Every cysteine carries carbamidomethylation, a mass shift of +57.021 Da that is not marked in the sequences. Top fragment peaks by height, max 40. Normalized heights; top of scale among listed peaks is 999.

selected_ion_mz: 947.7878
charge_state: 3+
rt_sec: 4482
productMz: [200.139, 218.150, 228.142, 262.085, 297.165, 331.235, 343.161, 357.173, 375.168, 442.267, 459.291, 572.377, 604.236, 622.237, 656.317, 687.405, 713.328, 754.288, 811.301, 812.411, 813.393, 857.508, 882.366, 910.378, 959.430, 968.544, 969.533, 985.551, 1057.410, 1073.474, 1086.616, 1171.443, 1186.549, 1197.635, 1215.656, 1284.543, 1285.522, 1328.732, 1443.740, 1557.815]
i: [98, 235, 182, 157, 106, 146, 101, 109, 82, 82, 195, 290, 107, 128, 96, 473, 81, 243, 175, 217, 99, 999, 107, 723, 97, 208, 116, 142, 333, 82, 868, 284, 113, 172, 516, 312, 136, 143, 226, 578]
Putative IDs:
1) RAS(ph)SSANGVM(ox)NINDLETQGIDLQIAK 0.50
2) RASS(ph)SANGVM(ox)NINDLETQGIDLQIAK 0.30
3) RASSS(ph)ANGVM(ox)NINDLETQGIDLQIAK 0.20
The peaks do not settle the modification site.
Protein's organism: Sordaria macrospora
Peak annotations under the best match: y2 = 218.150, y3 = 331.235, y4 = 459.291, y5 = 572.377, y6 = 687.405, y8 = 857.508, y9 = 985.551, y10 = 1086.616, y11 = 1215.656, y12 = 1328.732, y14 = 1557.815, b2 = 228.142, b7 = 754.288, b8 = 811.301, b9 = 910.378, b10 = 1057.410, b11 = 1171.443, b12 = 1284.543, y2-H2O = 200.139, y4-NH3 = 442.267, y9-NH3 = 968.544, y11-H2O = 1197.635, b3-H3PO4 = 297.165, b6-H2O = 622.237, b7-H3PO4 = 656.317, b8-H3PO4 = 713.328, b8-H3PO4 2+ = 357.173, b9-H3PO4 = 812.411, b10-H3PO4 = 959.430, b11-H3PO4 = 1073.474, b12-H3PO4 = 1186.549, int(M(ox)N) = 262.085, int(IND) = 343.161, int(M(ox)NI) = 375.168

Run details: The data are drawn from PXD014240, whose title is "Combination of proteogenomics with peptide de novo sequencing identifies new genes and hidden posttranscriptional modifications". The material is from Sordaria macrospora. Sample details: strain: R19027 (wild type); genotype: wild type; genome: PRJNA391581; material: mycelium; time: 7 days; medium: BMM liquid medium; method: trypsin digestion, pH 8. Digestion was done with trypsin.